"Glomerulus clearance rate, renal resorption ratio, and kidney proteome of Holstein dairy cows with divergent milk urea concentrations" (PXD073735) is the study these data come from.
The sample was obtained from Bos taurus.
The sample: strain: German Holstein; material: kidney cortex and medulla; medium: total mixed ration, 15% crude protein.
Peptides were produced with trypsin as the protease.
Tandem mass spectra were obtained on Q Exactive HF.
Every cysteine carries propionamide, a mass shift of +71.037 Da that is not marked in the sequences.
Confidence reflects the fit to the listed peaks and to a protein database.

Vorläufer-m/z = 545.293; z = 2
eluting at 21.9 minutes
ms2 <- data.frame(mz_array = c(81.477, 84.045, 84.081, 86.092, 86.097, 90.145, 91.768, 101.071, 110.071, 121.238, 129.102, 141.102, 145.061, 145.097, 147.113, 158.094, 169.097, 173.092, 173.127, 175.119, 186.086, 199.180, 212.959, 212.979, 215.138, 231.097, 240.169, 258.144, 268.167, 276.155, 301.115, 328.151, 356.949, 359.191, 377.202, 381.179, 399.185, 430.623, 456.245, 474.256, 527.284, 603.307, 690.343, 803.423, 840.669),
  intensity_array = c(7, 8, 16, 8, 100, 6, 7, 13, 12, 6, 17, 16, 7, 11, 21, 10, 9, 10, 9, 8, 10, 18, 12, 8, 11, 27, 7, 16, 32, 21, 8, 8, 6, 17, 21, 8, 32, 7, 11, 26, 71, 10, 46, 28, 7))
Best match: KSIASEPTEK (confidence 0.99)
Intensity explained: 37%
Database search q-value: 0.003
From protein: Integrin alpha-1 (ITGA1, F1MMN6)
Observed mass: 1088.571 Da
Peptide ends: one end was not made by the enzyme
Ions assigned: 86.097 = Imm-L/I, 474.256 = y(4), 276.155 = y(2), 147.113 = y(1), 377.202 = y(3), 359.191 = y(3)-H2O, 129.102 = y(1)-H2O, 258.144 = y(2)-H2O, 84.081 = Imm-K-NH3, 456.245 = y(4)-H2O, 328.151 = internal EPT, 84.045 = Imm-E-H2O